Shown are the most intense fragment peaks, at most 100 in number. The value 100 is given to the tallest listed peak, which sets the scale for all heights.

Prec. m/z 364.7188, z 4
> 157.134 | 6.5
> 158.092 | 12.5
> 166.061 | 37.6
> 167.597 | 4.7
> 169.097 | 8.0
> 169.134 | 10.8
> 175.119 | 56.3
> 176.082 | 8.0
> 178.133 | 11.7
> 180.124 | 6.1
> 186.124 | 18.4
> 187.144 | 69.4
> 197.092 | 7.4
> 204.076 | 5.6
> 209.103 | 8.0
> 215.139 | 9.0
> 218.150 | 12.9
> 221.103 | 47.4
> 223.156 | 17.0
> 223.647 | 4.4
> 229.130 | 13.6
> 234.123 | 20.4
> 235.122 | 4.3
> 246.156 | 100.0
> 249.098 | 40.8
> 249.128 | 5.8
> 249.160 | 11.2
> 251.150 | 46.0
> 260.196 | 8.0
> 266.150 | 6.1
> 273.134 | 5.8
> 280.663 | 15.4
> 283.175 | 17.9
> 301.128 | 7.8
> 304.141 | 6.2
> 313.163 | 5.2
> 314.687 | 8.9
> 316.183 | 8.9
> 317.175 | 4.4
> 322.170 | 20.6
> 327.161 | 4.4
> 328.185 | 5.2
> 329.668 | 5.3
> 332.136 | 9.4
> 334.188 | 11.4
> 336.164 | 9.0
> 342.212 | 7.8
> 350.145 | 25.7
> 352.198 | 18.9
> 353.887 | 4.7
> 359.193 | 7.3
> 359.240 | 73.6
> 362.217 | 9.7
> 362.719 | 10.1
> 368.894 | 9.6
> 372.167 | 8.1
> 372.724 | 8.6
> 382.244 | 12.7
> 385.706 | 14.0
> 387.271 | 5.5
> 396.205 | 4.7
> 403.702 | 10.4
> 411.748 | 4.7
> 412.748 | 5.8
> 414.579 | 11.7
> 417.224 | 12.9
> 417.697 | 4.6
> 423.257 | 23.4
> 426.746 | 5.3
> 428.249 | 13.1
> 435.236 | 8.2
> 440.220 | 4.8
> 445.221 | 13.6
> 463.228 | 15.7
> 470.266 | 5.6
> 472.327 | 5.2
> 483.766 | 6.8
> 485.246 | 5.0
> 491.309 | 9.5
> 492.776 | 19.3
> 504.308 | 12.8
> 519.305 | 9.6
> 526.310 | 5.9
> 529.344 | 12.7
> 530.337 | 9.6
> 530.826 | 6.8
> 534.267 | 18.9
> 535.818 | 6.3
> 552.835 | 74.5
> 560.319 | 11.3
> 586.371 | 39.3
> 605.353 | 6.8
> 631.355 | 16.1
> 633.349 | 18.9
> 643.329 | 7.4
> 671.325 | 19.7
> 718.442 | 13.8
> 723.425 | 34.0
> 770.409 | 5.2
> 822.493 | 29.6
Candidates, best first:
1. TLHPK(+57.02)VHGGILAR - highly likely
Modifications: carbamidomethylation on K5
Molecular formula: C65H110N22O16
Error: -0.6 ppm
Matched intensity: 51%
Bond coverage: 11 of 12
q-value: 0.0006
Protein's organism: Cupriavidus metallidurans
Order not shown by the fragments: T1-L2
Peak assignments: 158.09 y1-NH3, 167.60 b3-H2O++, 175.12 y1, 180.12 y3++, 187.14 a2, 215.14 b2, 223.16 LH-CO internal, 229.13 y2-NH3, 246.16 y2, 251.15 LH internal, 283.18 PK(+57.02) internal, 334.19 b3-H2O, 342.21 y3-NH3, 352.20 b3, 359.24 y3, 362.22 y7++, 368.89 y10+++, 382.24 PK(+57.02)V internal, 411.75 y8++, 414.58 y11+++, 426.75 b7-H2O++, 472.33 y4, 483.77 b9-H2O++, 492.78 b9++, 504.31 y9++, 519.31 HPK(+57.02)V internal, 529.34 y5, 552.84 y10++, 586.37 y6, 633.35 PK(+57.02)VHGG internal, 723.43 y7, 822.49 y8

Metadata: Sample from Cupriavidus metallidurans CH34. Sample conditions: medium: Tris-buffered mineral salt medium with sodium gluconate. Enzyme: trypsin. Instrument and fragmentation method: Orbitrap Exploris 480, HCD.